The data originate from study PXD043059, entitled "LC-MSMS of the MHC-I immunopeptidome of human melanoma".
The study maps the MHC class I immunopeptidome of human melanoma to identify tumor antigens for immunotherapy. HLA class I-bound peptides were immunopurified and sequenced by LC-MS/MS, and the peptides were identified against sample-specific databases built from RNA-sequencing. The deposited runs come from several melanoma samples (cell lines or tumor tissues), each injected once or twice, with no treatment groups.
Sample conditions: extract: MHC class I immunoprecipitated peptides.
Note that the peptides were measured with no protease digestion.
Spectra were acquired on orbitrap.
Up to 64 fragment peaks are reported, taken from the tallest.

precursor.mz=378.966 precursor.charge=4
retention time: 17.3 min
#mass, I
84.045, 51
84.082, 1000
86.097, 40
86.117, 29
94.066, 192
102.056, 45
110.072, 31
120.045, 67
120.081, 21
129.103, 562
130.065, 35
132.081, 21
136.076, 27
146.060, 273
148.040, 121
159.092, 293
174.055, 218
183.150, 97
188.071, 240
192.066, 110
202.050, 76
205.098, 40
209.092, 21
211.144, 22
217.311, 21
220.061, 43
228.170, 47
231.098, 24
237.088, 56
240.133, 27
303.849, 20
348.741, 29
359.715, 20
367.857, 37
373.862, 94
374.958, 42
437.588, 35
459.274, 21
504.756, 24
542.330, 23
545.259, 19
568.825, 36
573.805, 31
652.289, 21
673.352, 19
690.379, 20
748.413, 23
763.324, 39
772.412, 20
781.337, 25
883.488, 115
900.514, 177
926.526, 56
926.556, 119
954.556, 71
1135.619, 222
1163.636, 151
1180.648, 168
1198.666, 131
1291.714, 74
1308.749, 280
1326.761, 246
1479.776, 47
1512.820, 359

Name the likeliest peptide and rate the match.
KVRRREEPEKW
Chance of being right: 0.99
Alternatives: none in contention

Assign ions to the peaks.
84.045 is Imm-E-H2O; 84.082 is Imm-K-NH3; 102.056 is Imm-E; 159.092 is Imm-W; 205.098 is y1; 211.144 is b2-NH3; 228.170 is b2; 348.741 is b5(2+); 954.556 is b7; 1163.636 is b9-NH3; 1180.648 is b9; 1291.714 is b10-NH3; 1308.749 is b10